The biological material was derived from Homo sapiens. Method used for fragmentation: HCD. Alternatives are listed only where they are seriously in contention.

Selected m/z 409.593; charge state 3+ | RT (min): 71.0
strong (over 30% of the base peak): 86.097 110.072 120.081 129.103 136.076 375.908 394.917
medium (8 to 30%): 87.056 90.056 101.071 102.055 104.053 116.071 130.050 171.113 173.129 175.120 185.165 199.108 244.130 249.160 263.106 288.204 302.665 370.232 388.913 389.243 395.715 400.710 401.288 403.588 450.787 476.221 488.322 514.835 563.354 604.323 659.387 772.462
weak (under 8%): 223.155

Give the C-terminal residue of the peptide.
Residue: arginine (R).

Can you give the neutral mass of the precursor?
Neutral mass = 3 × (m/z − 1.00728) = 1225.757 Da.

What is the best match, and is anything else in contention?
TPKKLGNSLLR (confidence 99%)

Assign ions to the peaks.
Imm-L/I 86.097
y10+++ 375.908
y1 175.120
y4 488.322
y9++ 514.835
y2 288.204
y8++ 450.787
y3 401.288
y6 659.387
a2 171.113
b7++ 370.232
b2 199.108
prec-H2O+++ 403.588
Imm-N 87.056